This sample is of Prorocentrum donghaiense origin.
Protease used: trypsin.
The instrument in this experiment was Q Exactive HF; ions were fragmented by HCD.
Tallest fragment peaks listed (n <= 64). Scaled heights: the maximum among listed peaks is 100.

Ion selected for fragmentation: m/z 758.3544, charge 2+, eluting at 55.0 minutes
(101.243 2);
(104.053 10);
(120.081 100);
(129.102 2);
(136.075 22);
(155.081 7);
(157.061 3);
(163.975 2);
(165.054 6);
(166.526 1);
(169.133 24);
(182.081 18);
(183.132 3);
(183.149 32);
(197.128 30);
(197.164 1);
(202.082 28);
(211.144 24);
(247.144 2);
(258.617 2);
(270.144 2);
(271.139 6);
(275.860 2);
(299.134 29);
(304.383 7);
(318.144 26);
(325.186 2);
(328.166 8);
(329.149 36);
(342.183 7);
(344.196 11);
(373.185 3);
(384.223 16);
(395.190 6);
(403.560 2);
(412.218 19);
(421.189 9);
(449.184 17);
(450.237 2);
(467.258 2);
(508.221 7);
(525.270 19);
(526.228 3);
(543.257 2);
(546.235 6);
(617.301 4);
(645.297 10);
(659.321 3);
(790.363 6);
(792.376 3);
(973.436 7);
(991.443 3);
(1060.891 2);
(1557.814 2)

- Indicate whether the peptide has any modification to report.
  No modification to report.

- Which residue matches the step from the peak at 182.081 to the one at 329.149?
  Measured gap 147.068 versus residue mass 147.068: a match to phenylalanine (F).

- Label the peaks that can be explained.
    120.081 Imm-F
  329.149 y2
  183.149 internal PI-CO
  197.128 internal PV
  299.134 b3
  202.082 b2
  318.144 internal PGY
  169.133 internal PV-CO
  211.144 internal PI
  136.075 Imm-Y
  525.270 y4
  412.218 b4
  182.081 y1
  449.184 internal MPGY
  384.223 a4
  344.196 internal PVF
  104.053 Imm-M
  328.166 internal MPV
  342.183 internal PIM
  155.081 internal PG
  395.190 b4-NH3
  546.235 internal PGYMP
  271.139 a3
  526.228 b5-NH3
  659.321 internal PIMPGY
  991.443 b9
  325.186 internal NPI
  247.144 internal VF
  543.257 b5

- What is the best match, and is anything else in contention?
  SNPIMPGYMPVFY
Confidence: firm, 99%
Runners-up: n/a